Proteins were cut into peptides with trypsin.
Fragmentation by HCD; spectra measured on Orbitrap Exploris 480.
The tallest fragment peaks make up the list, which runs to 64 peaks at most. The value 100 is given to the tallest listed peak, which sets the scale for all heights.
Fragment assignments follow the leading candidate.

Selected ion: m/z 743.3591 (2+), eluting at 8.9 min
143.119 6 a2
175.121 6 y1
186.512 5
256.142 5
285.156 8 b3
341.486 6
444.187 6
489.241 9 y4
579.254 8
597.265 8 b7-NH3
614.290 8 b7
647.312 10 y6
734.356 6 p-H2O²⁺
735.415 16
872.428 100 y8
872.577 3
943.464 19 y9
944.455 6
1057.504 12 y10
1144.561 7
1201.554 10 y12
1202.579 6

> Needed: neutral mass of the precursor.
The expression (m/z − 1.00728) × 2 evaluates to 1484.704 Da.

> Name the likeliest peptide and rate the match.
GLNGSNAPQSAANER, probability 0.99

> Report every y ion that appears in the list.
y1, y4, y6, y8, y9, y10 and y12.

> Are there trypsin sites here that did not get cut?
No site was missed.